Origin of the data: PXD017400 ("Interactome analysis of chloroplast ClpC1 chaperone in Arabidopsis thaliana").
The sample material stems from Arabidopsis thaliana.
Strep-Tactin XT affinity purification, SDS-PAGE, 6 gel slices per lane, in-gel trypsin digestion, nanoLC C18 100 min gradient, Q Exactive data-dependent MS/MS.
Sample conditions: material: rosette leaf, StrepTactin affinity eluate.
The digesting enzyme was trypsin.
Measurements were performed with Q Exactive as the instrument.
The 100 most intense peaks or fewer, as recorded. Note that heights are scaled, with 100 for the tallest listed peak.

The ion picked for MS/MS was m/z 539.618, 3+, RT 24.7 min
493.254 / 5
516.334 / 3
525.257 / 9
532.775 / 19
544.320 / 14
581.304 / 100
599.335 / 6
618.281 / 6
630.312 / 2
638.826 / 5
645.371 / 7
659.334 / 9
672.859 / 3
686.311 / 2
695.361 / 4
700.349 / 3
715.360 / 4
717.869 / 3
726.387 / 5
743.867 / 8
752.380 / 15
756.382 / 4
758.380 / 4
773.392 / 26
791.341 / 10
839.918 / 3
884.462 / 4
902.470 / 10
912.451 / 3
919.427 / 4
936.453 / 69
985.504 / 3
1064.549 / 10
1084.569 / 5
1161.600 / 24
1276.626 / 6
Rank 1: LNIDPKYNDQQLR
ID confidence: secure, 99%
Could also be: n/a
Modifications: none; Formula: C70H113N21O23; Calculated mass: 1615.8318 Da; Bonds covered: 8 of 12; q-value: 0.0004; Observed mass: 1615.832 Da
Identified fragments:
- 532.775: y8++
- 544.320: y4
- 581.304: y9++
- 695.361: y11++
- 743.867: y12-NH3++
- 752.380: y12++
- 773.392: y6
- 919.427: y7-NH3
- 936.453: y7
- 1064.549: y8
- 1161.600: y9
- 1276.626: y10